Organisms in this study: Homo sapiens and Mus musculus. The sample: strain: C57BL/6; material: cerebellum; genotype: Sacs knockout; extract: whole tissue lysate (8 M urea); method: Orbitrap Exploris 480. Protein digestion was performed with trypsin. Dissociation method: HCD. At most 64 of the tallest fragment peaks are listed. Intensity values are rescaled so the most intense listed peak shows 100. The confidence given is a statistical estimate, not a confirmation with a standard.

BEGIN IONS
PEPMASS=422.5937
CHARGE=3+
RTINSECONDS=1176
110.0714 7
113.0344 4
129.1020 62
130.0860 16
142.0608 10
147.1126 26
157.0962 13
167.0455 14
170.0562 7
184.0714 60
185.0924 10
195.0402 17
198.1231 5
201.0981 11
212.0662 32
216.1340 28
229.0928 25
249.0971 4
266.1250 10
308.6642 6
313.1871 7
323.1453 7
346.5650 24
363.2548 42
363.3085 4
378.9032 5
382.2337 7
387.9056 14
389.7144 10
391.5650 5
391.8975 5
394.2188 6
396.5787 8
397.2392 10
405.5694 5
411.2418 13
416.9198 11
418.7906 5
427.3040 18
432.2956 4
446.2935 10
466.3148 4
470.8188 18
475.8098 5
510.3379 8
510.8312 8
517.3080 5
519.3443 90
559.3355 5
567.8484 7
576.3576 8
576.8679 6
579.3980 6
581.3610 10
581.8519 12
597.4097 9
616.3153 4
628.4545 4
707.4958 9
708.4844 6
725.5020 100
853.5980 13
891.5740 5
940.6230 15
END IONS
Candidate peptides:
- NNPSKPLRVIK 0.99
Modified residues: none
Share of listed intensity explained: 64%
Order not shown by the fragments: L7-I10
Identified fragments: y1-H2O = 129.1020; y1-NH3 = 130.0860; y1 = 147.1126; PS-CO internal = 157.0962; PS internal = 185.0924; SK-H2O internal = 198.1231; a2 = 201.0981; b2-NH3 = 212.0662; SK internal = 216.1340; b2 = 229.0928; PSK internal = 313.1871; y9³⁺ = 346.5650; y6²⁺ = 363.2548; p-NH3³⁺ = 416.9198; y7-NH3²⁺ = 418.7906; y7²⁺ = 427.3040; PLRV internal = 466.3148; y8²⁺ = 470.8188; y9-H2O²⁺ = 510.3379; y9-NH3²⁺ = 510.8312; y9²⁺ = 519.3443; y10-NH3²⁺ = 567.8484; PLRVI internal = 579.3980; y5 = 628.4545; y6 = 725.5020; y7 = 853.5980; y8 = 940.6230